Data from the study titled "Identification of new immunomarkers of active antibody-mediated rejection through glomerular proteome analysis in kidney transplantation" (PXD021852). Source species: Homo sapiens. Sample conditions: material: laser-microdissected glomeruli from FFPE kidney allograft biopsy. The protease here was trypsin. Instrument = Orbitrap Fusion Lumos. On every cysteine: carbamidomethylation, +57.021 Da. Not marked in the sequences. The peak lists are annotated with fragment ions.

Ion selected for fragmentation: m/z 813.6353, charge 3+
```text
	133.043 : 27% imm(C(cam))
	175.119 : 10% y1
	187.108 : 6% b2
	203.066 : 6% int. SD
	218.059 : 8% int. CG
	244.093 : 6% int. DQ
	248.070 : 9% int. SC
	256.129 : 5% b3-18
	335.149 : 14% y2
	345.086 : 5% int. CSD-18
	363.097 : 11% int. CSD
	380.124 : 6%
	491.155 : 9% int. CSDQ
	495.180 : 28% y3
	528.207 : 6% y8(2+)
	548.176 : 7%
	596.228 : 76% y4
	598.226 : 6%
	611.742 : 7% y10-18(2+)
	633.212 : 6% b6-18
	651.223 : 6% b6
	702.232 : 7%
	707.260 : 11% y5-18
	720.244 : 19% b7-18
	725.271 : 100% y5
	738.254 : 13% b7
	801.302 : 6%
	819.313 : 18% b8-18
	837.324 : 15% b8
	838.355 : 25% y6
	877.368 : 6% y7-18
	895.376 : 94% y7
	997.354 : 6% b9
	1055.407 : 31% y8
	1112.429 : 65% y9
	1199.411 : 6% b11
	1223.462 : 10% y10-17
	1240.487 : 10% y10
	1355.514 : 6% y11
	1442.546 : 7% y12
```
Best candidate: VSSCCGSVCSDQGCGLETCCR (99%)
Modifications: only the fixed ones
Calculated monoisotopic mass: 2437.8848 Da
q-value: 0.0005
Source protein: Keratin-associated protein 4-6 (KRTAP4-6, Q9BYQ5)
Position in protein: 2-22
Taxon: Homo sapiens
Observed mass: 2437.884 Da
Order taken from the database: V1-S2, S3-G6